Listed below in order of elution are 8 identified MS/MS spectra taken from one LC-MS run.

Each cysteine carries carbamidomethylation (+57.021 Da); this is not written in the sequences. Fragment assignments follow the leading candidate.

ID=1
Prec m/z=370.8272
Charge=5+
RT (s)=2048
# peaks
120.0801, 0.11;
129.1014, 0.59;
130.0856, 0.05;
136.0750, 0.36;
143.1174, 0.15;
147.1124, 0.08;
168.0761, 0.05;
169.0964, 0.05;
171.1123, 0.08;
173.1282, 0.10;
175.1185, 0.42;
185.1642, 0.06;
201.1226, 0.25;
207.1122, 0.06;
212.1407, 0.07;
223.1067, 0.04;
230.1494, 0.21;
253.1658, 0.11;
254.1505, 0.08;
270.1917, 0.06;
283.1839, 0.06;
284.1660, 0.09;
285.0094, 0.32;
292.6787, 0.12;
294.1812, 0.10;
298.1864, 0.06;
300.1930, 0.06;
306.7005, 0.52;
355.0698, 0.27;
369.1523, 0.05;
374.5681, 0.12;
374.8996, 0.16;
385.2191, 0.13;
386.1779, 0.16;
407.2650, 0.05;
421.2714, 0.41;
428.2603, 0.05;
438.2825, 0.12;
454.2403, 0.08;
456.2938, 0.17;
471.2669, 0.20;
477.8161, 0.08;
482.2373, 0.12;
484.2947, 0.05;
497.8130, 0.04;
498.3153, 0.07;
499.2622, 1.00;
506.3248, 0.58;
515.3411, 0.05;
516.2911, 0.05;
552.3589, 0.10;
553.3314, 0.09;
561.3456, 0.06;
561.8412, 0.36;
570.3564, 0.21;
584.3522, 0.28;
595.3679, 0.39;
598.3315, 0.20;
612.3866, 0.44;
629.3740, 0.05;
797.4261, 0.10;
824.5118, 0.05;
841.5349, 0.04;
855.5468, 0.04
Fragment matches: 499.2622: internal LRDN, 506.3248: y9++, 306.7005: y5++, 612.3866: y5, 175.1185: y1, 421.2714: y7++, 595.3679: y5-NH3, 561.8412: y10-NH3++, 584.3522: y15+++, 230.1494: internal TK, 570.3564: y10++, 598.3315: b5, 386.1779: internal RDN, 143.1174: internal GI-CO, 385.2191: internal LRD, 438.2825: internal PAIR, 477.8161: y8++, 171.1123: internal GI, 498.3153: y4-NH3, 212.1407: internal TK-H2O, 298.1864: y5-NH3++, 185.1642: a2, 270.1917: internal LR, 561.3456: y10-H2O++, 515.3411: y4, 169.0964: internal PA, 824.5118: y7-NH3, 841.5349: y7, 497.8130: y9-NH3++
Possible identities:
#1 VLRDNIQGITKPAIRR (prob. 0.99)

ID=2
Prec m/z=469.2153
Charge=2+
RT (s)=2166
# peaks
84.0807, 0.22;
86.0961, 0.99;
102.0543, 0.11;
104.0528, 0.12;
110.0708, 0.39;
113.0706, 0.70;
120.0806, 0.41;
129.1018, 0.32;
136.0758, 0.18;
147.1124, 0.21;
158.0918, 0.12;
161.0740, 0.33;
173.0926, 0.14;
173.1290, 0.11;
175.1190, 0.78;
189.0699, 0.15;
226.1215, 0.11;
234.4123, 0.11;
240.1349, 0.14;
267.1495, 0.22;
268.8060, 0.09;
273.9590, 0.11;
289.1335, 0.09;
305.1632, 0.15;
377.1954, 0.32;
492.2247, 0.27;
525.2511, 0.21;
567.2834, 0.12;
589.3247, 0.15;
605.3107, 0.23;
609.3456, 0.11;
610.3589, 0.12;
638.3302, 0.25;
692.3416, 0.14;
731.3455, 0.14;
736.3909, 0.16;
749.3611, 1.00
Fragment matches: 749.3611: y7, 86.0961: immonium L/I, 175.1190: y1, 161.0740: a2, 377.1954: y3, 492.2247: y4, 605.3107: y5, 189.0699: b2, 731.3455: y7-H2O, 692.3416: y6, 104.0528: immonium M, 158.0918: y1-NH3, 289.1335: y2-NH3
Possible identities:
#1 GMGSLDAMR (prob. 0.99)

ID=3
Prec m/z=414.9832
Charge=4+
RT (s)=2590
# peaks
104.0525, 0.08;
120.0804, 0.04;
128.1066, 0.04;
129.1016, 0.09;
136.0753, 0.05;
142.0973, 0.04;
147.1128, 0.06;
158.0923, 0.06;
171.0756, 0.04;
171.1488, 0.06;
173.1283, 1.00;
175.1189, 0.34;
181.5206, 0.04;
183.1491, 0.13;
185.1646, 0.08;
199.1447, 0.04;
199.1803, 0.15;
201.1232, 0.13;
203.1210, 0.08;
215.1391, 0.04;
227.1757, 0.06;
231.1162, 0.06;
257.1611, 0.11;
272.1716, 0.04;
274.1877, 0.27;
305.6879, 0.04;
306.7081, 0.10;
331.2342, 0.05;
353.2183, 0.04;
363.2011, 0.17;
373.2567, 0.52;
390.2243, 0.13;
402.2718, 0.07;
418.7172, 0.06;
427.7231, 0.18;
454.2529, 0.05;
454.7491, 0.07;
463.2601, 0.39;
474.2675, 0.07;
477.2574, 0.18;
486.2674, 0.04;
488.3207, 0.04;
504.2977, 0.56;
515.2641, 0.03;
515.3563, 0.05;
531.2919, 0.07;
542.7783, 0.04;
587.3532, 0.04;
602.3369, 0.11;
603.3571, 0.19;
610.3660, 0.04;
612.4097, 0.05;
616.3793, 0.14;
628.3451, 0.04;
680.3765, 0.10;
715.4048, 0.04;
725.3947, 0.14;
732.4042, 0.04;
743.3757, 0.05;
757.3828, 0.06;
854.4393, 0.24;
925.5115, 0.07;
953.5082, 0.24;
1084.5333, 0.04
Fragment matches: 173.1283: a2, 504.2977: y4, 373.2567: y3, 463.2601: b8++, 175.1189: y1, 274.1877: y2, 603.3571: y5, 725.3947: internal PIRKDD, 201.1232: b2, 257.1611: y2-NH3, 680.3765: y11++, 203.1210: internal VM-CO, 104.0525: immonium M, 454.7491: b8-NH3++, 925.5115: b8, 171.1488: internal VV-CO, 158.0923: y1-NH3, 231.1162: internal VM, 454.2529: b8-H2O++, 610.3660: internal PIRKD, 732.4042: y6, 199.1447: internal VV, 486.2674: y12+++
Possible identities:
#1 SLPIRKDDEVMVVR (prob. 0.99)

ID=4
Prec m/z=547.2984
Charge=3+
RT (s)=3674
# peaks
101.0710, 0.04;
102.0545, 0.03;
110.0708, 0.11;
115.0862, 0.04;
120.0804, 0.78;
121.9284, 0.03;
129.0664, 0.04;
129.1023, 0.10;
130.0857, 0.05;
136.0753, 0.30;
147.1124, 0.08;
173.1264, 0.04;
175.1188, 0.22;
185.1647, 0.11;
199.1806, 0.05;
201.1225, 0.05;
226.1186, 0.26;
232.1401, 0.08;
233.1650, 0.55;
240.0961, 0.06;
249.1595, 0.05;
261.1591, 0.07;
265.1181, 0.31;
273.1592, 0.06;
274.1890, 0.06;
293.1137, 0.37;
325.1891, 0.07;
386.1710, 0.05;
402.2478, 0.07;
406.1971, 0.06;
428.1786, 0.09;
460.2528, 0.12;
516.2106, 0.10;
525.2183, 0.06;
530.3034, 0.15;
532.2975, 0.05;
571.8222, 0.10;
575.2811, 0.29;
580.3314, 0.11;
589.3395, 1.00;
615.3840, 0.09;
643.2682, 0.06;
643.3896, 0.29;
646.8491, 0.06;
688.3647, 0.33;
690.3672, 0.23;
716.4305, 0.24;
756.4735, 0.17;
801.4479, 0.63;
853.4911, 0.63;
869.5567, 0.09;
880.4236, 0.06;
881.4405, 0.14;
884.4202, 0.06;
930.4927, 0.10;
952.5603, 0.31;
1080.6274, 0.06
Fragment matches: 643.3896: y5, 175.1188: y1, 756.4735: y6, 530.3034: y4, 869.5567: y7, 402.2478: y3, 643.2682: b5, 274.1890: y2, 884.4202: b7, 240.0961: b2-NH3, 386.1710: b3, 101.0710: a1, 102.0545: immonium E
Possible identities:
#1 QQEQEQLLLQQVR (prob. 0.90)

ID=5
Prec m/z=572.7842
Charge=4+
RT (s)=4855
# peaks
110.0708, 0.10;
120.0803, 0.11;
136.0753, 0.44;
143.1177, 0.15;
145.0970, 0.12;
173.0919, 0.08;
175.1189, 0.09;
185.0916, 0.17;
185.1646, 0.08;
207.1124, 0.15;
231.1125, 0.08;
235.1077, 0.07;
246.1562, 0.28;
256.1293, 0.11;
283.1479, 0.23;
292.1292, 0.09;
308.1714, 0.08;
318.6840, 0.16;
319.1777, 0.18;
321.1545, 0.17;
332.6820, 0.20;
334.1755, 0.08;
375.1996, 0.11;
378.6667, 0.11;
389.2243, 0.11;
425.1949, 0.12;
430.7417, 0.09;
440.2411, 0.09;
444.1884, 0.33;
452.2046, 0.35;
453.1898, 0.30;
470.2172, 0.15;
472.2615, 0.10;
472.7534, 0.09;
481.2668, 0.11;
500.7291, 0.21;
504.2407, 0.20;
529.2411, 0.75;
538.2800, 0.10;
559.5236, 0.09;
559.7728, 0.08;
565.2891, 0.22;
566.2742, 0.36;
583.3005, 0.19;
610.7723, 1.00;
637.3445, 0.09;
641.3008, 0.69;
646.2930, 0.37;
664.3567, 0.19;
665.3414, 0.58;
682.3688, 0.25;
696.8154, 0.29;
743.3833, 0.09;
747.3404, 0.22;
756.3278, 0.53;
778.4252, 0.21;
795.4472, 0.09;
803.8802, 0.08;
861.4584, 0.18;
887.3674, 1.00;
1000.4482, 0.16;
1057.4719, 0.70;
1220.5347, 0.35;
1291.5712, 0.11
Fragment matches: 610.7723: y10++, 887.3674: y7, 529.2411: y9++, 1057.4719: y9, 641.3008: y5, 665.3414: b6-NH3, 756.3278: y6, 136.0753: immonium Y, 646.2930: y11++, 566.2742: b5-NH3, 452.2046: b4-H2O, 1220.5347: y10, 444.1884: y7++, 453.1898: b4-NH3, 696.8154: y12++, 246.1562: y2, 682.3688: b6, 283.1479: b5-H2O++, 565.2891: b5-H2O, 747.3404: y13++, 778.4252: b7-NH3, 500.7291: y8++, 504.2407: y4, 332.6820: b6-H2O++, 583.3005: b5, 664.3567: b6-H2O, 321.1545: y5++, 1000.4482: y8, 470.2172: b4, 207.1124: internal AY-CO, 145.0970: internal TA-CO, 378.6667: y6++, 120.0803: immonium F, 375.1996: y3, 1291.5712: y11, 389.2243: b7-H2O++, 110.0708: immonium H, 440.2411: b8-NH3++, 292.1292: internal AYG, 175.1189: y1, 795.4472: b7, 334.1755: internal YGI, 173.0919: internal TA, 308.1714: internal GHL, 803.8802: y14++, 235.1077: internal AY
Possible identities:
#1 QFGHLVLTTAYGIMDHEEAR (prob. 0.99)

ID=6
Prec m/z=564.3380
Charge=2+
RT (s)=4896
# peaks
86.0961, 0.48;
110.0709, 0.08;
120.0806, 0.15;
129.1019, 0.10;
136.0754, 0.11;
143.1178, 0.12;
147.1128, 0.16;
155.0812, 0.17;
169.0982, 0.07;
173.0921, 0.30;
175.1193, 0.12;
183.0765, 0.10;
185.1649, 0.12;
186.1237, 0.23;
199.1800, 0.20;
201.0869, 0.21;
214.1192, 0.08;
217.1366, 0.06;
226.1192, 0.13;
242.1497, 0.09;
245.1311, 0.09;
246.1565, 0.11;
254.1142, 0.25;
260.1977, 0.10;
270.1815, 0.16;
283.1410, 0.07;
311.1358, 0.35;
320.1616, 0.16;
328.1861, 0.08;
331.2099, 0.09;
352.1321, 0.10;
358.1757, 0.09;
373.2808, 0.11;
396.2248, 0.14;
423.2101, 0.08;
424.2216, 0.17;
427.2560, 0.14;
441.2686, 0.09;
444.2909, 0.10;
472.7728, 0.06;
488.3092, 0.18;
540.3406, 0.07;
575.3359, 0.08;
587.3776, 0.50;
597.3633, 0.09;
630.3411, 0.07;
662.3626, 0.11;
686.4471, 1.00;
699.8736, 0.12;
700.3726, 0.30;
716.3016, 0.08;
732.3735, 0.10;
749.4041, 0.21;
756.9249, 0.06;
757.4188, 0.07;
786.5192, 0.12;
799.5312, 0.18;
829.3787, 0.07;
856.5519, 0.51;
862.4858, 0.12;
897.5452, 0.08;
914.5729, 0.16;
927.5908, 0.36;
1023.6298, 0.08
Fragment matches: 686.4471: y6, 856.5519: y8, 587.3776: y5, 86.0961: immonium L/I, 927.5908: y9, 311.1358: b4-H2O, 173.0921: a2, 254.1142: b3-H2O, 201.0869: b2, 799.5312: y7, 488.3092: y4, 424.2216: b5-H2O, 147.1128: y1, 270.1815: internal GLV, 427.2560: internal LVVD, 373.2808: y3, 129.1019: y1-H2O, 260.1977: y2, 183.0765: b2-H2O, 242.1497: internal AGL, 441.2686: internal VDLI, 328.1861: internal VDL
Possible identities:
#1 EAAGLVVDLIK (prob. 0.99)

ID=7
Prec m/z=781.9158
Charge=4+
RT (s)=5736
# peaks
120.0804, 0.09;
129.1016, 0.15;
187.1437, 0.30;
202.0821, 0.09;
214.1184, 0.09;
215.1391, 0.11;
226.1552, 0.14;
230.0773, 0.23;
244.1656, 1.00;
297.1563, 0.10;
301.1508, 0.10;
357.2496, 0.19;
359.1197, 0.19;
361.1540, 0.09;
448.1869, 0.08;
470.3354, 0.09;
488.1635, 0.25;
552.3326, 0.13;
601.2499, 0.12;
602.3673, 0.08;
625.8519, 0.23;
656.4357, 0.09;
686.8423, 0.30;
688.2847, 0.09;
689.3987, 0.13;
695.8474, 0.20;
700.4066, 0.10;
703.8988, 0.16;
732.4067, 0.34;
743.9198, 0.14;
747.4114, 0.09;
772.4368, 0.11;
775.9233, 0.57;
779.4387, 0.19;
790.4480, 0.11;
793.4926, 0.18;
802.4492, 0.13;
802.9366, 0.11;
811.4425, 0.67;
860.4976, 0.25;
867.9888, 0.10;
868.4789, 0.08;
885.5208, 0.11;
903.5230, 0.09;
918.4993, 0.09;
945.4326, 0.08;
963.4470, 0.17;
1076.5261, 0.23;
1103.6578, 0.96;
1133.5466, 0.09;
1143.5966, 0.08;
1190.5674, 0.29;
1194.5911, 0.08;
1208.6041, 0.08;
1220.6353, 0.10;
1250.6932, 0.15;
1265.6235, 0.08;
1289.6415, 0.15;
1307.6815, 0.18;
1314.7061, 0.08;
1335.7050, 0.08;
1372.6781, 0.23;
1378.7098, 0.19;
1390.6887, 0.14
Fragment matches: 244.1656: y2, 1103.6578: y10, 811.4425: y16++, 775.9233: y15++, 732.4067: y14++, 686.8423: b13-H2O++, 187.1437: internal TI-CO, 1190.5674: b11, 488.1635: b4, 1076.5261: b9, 625.8519: y11++, 230.0773: b2, 1372.6781: b13-H2O, 695.8474: b13++, 779.4387: y16-CH4SO++, 359.1197: b3, 357.2496: y3, 793.4926: y7, 963.4470: b8, 703.8988: y13++, 1289.6415: b12, 129.1016: y1-H2O, 1250.6932: y11, 1390.6887: b13, 743.9198: y15-CH4SO++, 226.1552: y2-H2O, 552.3326: y10++, 601.2499: b5, 215.1391: internal TI, 802.9366: y16-NH3++, 301.1508: internal SGGV, 867.9888: y17++, 700.4066: y14-CH4SO++, 656.4357: y6, 918.4993: y18++, 214.1184: internal NV, 361.1540: internal GGVM(+15.99), 470.3354: y4, 688.2847: b6, 202.0821: a2, 120.0804: immonium F, 1133.5466: b10, 945.4326: b8-H2O
Possible identities:
#1 NDEELSKFLGGVTIASGGVM(+15.99)PNVHSVLLPK (prob. 0.99)

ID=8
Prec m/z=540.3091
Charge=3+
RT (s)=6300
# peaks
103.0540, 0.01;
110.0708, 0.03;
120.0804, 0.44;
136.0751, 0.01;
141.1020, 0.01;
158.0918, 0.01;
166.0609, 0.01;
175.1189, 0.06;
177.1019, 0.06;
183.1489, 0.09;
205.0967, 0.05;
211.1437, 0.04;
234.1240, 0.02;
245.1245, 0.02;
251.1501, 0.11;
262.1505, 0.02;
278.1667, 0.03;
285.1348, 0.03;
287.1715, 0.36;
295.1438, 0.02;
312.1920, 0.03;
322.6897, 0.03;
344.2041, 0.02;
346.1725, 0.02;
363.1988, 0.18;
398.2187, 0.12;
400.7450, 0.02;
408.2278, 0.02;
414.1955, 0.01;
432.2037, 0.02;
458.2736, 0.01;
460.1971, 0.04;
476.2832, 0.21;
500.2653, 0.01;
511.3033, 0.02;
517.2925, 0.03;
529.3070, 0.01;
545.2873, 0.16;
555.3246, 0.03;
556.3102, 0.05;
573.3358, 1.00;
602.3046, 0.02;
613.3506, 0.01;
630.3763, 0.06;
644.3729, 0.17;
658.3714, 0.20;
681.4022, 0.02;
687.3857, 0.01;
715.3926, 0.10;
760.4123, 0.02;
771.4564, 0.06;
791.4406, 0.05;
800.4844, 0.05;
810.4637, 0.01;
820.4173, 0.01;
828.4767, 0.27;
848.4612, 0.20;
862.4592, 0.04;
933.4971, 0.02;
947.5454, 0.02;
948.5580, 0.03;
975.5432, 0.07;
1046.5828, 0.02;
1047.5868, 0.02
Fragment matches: 573.3358: y5, 120.0804: immonium F, 287.1715: y5++, 828.4767: b7, 476.2832: y4, 658.3714: b5, 848.4612: y8, 363.1988: y3, 644.3729: y6, 545.2873: b4, 398.2187: b3, 251.1501: b2, 183.1489: internal PL-CO, 975.5432: b8, 630.3763: a5, 771.4564: b6, 177.1019: internal GF-CO, 175.1189: y1, 205.0967: internal GF, 556.3102: y5-NH3, 800.4844: a7, 791.4406: y7, 211.1437: internal PL, 110.0708: immonium H, 278.1667: y5-H2O++, 517.2925: a4, 285.1348: internal HF, 312.1920: internal PLT, 555.3246: y5-H2O, 322.6897: y6++, 346.1725: y3-NH3, 1047.5868: b9 iso1, 408.2278: internal FFL, 1046.5828: b9, 432.2037: internal HFF, 262.1505: y2, 947.5454: a8, 245.1245: y2-NH3, 295.1438: internal FF, 158.0918: y1-NH3, 529.3070: y10-NH3++, 458.2736: y4-H2O, 810.4637: b7-H2O
Possible identities:
#1 LHFFLIGFAPLTSR (prob. 0.99)

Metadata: Sample species: Toxoplasma gondii ME49. Sample conditions: strain: ME49; extract: in-gel tryptic digest. The digest was prepared with trypsin. Instrument for these spectra: Orbitrap Eclipse.